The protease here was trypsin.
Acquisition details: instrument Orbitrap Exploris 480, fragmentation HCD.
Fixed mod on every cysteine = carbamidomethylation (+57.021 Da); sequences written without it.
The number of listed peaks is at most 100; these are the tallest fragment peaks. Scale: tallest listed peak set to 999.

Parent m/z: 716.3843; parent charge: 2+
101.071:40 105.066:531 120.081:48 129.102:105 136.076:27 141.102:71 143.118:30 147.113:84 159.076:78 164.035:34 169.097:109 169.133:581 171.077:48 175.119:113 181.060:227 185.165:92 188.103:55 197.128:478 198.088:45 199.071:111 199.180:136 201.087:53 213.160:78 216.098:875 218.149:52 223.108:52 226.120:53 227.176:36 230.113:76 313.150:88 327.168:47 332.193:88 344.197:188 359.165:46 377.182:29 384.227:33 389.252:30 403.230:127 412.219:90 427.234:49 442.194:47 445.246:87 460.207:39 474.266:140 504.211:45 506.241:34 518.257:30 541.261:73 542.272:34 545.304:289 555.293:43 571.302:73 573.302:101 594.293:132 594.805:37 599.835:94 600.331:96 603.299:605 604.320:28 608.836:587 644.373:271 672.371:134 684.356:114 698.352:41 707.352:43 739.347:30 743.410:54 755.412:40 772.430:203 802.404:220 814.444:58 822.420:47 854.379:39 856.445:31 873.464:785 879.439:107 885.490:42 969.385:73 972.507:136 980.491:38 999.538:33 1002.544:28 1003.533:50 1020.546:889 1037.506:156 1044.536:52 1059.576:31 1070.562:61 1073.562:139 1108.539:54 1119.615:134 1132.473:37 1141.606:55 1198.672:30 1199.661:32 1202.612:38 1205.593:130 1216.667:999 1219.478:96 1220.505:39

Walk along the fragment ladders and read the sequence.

The uncharged mass of the precursor at m/z 716.3843 (2+) is 1430.754 Da.

y ladder from the C-terminus, baseline water + proton = 19.018:
y1 147.113: +128.095 = K
y2 218.149: +71.036 = A
y3 332.193: +114.044 = N
y4 403.230: +71.037 = A
y5 474.266: +71.036 = A
y6 545.304: +71.038 = A
y7 644.373: +99.069 = V
y8 772.430: +128.057 = Q
y10 1020.546: +248.116 = possibly F + T (order not shown)
y11 1119.615: +99.069 = V
y12 1216.667: +97.052 = P
Interval from the last y ion to the full peptide (MH+): 215.09 = possibly N + T, or Q + S (order not shown)

b ladder (N-terminus first), start = proton (1.007):
b2 216.098: +215.091 = possibly N + T, or Q + S (order not shown)
b3 313.150: +97.052 = P
b4 412.219: +99.069 = V

The steps fix <gap 215.091>PV<gap 248.116>QVAAANAK, where a mass stands for residues that they leave open.

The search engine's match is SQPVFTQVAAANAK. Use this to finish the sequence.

SQ accounts for the 215.091 gap (calc. 215.091).
FT accounts for the 248.116 gap (calc. 248.116).
Total: 1430.752 Da calculated, 1430.754 Da from the precursor.

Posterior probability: 0.99
Peak labels: immonium Q = 101.071 | immonium F = 120.081 | y1-18 = 129.102 | y1 = 147.113 | internal-PV-28 = 169.133 | a2 = 188.103 | internal-PV = 197.128 | b2-18 = 198.088 | b2-17 = 199.071 | b2 = 216.098 | y2 = 218.149 | internal-QP = 226.120 | b3 = 313.150 | y3 = 332.193 | internal-PVF = 344.197 | internal-FTQ = 377.182 | a4 = 384.227 | y4 = 403.230 | b4 = 412.219 | internal-PVFT = 445.246 | y5 = 474.266 | y6 = 545.304 | internal-PVFTQ = 573.302 | y12-18^2+ = 599.835 | y12^2+ = 608.836 | y7 = 644.373 | internal-PVFTQV = 672.371 | y8 = 772.430 | y9-17 = 856.445 | y10-18 = 1002.544 | y10 = 1020.546 | y11 = 1119.615 | y12 = 1216.667
Likely co-fragmented peptide: SAAETVAGNIDVER [z=2] - b2 = 159.076 | y1 = 175.119 | b3 = 230.113 | y4 = 518.257 | y7 = 802.404 | y9 = 972.507 | y10 = 1073.562